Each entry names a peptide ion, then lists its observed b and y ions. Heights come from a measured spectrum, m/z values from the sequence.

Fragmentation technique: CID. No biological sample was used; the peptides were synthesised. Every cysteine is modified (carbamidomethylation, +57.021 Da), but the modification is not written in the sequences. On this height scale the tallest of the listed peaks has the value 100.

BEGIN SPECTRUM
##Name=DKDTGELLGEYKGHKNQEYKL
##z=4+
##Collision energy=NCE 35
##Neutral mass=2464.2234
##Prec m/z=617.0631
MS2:
244.1292,3% b_2+
260.1969,1% y_2+
359.1561,3% b_3+
380.1796,1% b_7++
423.2602,8% y_3+
436.7216,1% b_8++
460.2038,2% b_4+
461.7533,6% y_7++
469.9175,9% y_11+++
517.2253,1% b_5+
530.2827,1% y_8++
531.9388,7% y_13+++
552.3028,6% y_4+
557.9494,8% b_15+++
558.7935,11% y_9++
569.6335,20% y_14+++
595.9637,3% b_16+++
607.3282,2% y_15+++
638.6499,2% b_17+++
646.2679,11% b_6+
650.3424,2% y_16+++
669.3495,13% y_17+++
680.3614,2% y_5+
681.6641,7% b_18+++
703.8436,22% b_13++
704.3726,18% y_11++
736.0186,23% b_19+++
741.3745,90% y_19+++
759.3519,24% b_7+
768.8939,7% y_12++
772.3730,9% b_14++
794.4043,7% y_6+
797.4046,100% y_13++
836.4205,3% b_15++
853.9467,31% y_14++
872.4360,3% b_8+
910.4887,8% y_15++
922.4993,1% y_7+
929.4575,1% b_9+
975.0100,1% y_16++
1003.5208,5% y_17++
1058.5000,2% b_10+
1059.5582,2% y_8+
1103.5242,2% b_19++
1116.5796,2% y_9+
END SPECTRUM

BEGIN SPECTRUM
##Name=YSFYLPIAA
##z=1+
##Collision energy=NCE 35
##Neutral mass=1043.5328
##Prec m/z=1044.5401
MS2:
371.2289,84% y_4+
398.1711,9% b_3+
484.3130,12% y_5+
561.2344,5% b_4+
647.3763,5% y_6+
674.3184,47% b_5+
771.3712,17% b_6+
794.4447,5% y_7+
884.4553,47% b_7+
955.4924,100% b_8+
END SPECTRUM

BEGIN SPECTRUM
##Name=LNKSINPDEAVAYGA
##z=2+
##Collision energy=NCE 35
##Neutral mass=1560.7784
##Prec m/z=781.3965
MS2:
310.1397,7% y_3+
356.2292,4% b_3+
381.1768,22% y_4+
441.7376,2% b_8++
443.2613,6% b_4+
480.2453,6% y_5+
541.7775,3% b_10++
551.2824,9% y_6+
556.3453,23% b_5+
591.3117,8% b_11++
626.8303,16% b_12++
667.8329,7% y_13++
670.3882,84% b_6+
680.3250,20% y_7+
708.3619,25% b_13++
724.8544,11% y_14++
736.8726,78% b_14++
767.4410,8% b_7+
795.3519,4% y_8+
882.4680,16% b_8+
892.4047,100% y_9+
1006.4476,31% y_10+
1011.5106,22% b_9+
1082.5476,16% b_10+
1119.5317,2% y_11+
1181.6161,73% b_11+
1206.5637,6% y_12+
1252.6532,24% b_12+
1334.6587,4% y_13+
END SPECTRUM

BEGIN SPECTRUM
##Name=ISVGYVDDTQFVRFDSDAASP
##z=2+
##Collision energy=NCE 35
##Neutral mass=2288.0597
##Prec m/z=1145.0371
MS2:
520.2766,2% b_5+
619.3450,4% b_6+
734.3719,5% b_7+
849.3989,8% b_8+
915.4388,2% b_16++
950.4465,4% b_9+
965.4323,100% y_9+
995.4449,9% y_18++
1008.4709,2% b_18++
1044.9791,21% y_19++
1064.5007,42% y_10+
1078.5051,12% b_10+
1087.5055,2% b_20++
1088.4951,5% y_20++
1211.5691,47% y_11+
1225.5735,8% b_11+
1324.6420,14% b_12+
1339.6277,15% y_12+
1440.6754,20% y_13+
1555.7023,13% y_14+
1670.7292,29% y_15+
1769.7977,14% y_16+
1932.8610,3% y_17+
END SPECTRUM

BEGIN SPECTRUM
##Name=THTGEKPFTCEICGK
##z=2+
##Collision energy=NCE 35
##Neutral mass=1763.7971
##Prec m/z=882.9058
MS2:
340.1616,6% b_3+
364.1649,14% y_3+
397.1830,1% b_4+
477.2490,9% y_4+
526.2256,18% b_5+
606.2916,3% y_5+
620.2966,4% y_10++
644.7850,3% b_11++
654.3206,20% b_6+
701.3270,4% b_12++
713.3287,2% y_12++
763.8525,32% y_13++
766.3222,7% y_6+
781.3423,8% b_13++
809.8531,11% b_14++
832.3820,10% y_14++
867.3699,14% y_7+
898.4418,3% b_8+
999.4894,2% b_9+
1014.4383,4% y_8+
1111.4911,100% y_9+
1159.5200,3% b_10+
1239.5861,19% y_10+
1288.5626,10% b_11+
1368.6287,4% y_11+
1401.6467,24% b_12+
1425.6501,23% y_12+
1526.6978,20% y_13+
1561.6774,3% b_13+
END SPECTRUM

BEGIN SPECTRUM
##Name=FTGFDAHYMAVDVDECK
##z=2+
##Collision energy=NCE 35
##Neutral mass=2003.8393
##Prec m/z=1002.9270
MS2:
306.1448,2% b_3+
307.1435,22% y_2+
436.1860,19% y_3+
453.2133,2% b_4+
470.2034,1% b_8++
533.7308,3% y_9++
551.2130,38% y_4+
568.2402,9% b_5+
615.2625,2% y_10++
620.7764,1% b_11++
639.2773,4% b_6+
650.2814,73% y_5+
678.2899,2% b_12++
683.7919,4% y_11++
719.3105,13% y_12++
765.3083,99% y_6+
776.3362,45% b_7+
785.3376,4% b_14++
850.3582,8% y_14++
864.3768,38% y_7+
878.8689,60% y_15++
929.8742,13% b_16++
935.4139,65% y_8+
939.3995,81% b_8+
1066.4543,93% y_9+
1070.4401,47% b_9+
1141.4772,32% b_10+
1229.5177,100% y_10+
1240.5455,65% b_11+
1355.5725,68% b_12+
1366.5765,61% y_11+
1437.6138,41% y_12+
1454.6409,32% b_13+
1552.6406,14% y_13+
1569.6678,29% b_14+
1698.7104,21% b_15+
1699.7091,28% y_14+
1756.7306,2% y_15+
1858.7411,4% b_16+
END SPECTRUM

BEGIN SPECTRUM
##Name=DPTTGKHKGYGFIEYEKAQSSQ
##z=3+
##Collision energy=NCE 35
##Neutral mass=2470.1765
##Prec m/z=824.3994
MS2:
321.1405,13% y_3+
591.7855,7% y_10++
600.2988,13% b_6+
645.3173,33% b_12++
648.3311,33% y_6+
693.8304,20% y_12++
701.8593,93% b_13++
737.3577,33% b_7+
766.3806,100% b_14++
775.3621,20% y_13++
777.3737,40% y_7+
847.9123,40% b_15++
865.4526,7% b_8+
867.9203,20% y_15++
912.4336,53% b_16++
922.4741,7% b_9+
936.4498,33% y_16++
940.4371,80% y_8+
976.4811,27% b_17++
1000.4973,7% y_17++
1011.9996,20% b_18++
1029.0079,40% y_18++
1069.4796,80% y_9+
1076.0289,93% b_19++
1079.5319,40% y_19++
1119.5449,47% b_20++
1130.0557,7% y_20++
1163.0609,93% b_21++
1182.5637,33% y_10+
1386.6536,7% y_12+
END SPECTRUM

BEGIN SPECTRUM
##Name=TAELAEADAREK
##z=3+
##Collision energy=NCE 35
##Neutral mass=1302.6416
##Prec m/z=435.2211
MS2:
173.0921,8% b_2+
252.1505,2% y_4++
302.1347,2% b_3+
345.1825,3% y_6++
409.7038,1% y_7++
415.2187,1% b_4+
445.2223,6% y_8++
501.7644,14% y_9++
566.2856,100% y_10++
601.8042,7% y_11++
END SPECTRUM